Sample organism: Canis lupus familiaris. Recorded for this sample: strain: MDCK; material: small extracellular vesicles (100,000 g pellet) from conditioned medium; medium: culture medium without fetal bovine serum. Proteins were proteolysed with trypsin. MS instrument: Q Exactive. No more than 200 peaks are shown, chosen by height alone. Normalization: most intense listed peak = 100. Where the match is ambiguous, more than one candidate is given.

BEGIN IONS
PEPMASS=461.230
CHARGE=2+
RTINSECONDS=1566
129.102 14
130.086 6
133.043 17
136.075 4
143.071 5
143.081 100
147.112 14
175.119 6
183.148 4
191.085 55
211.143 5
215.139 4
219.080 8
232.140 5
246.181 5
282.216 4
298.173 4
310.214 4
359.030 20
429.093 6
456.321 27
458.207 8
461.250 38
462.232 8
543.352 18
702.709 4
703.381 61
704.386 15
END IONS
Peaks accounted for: 147.112 [y1 +K], 246.181 [y2 +V], 456.321 [y4 +PL], 543.352 [y5 +S], 703.381 [y6 +C(+57.02)], 219.080 [b2 +SM], 129.102 [y1-18], 130.086 [y1-17], 191.085 [a2], 183.148 [int(PL-28)], 211.143 [int(PL)], 310.214 [int(PLV)], 458.207 [int(C(+57.02)SPL)], 133.043 [C(cam) immonium], 704.386 [y6 isotope]
Proposed peptides:
1) SMC(+57.02)SPLVK (99%)
Mods: carbamidomethylation on C3
Calculated mass: 920.4460 Da
Measured neutral mass: 920.445 Da
Order not fixed by the main ion series: S1-M2, P5-L6